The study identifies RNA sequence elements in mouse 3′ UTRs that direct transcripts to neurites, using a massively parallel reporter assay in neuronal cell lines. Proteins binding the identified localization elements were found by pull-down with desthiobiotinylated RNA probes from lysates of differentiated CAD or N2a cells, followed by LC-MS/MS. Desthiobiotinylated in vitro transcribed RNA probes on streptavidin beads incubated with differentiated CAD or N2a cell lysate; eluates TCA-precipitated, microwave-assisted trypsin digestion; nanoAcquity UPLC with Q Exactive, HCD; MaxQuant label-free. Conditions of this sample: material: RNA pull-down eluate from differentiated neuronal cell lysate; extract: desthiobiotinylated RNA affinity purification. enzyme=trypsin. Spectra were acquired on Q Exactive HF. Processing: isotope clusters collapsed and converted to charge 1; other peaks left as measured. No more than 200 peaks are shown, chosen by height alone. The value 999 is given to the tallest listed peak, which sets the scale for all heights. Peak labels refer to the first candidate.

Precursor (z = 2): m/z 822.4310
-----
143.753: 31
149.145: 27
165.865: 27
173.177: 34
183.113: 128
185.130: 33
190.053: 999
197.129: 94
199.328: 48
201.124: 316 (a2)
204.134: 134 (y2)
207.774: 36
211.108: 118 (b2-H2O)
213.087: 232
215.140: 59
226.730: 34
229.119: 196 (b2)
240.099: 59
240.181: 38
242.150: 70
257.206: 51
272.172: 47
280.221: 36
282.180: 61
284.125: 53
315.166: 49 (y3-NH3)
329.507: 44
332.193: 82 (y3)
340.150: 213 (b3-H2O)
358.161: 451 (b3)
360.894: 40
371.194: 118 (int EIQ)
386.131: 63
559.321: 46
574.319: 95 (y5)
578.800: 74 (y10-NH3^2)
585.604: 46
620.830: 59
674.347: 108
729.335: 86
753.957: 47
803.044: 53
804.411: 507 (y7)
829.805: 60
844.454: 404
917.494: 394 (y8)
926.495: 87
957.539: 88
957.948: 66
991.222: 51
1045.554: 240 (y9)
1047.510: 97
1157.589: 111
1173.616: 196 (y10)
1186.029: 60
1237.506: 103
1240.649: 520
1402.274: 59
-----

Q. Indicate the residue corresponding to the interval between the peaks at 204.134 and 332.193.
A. The separation is 128.059, consistent with glutamine (Q) at residue mass 128.059.

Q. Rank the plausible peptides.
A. EVEIQQLTEELQGK
ID confidence: 99%

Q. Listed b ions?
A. b2 and b3.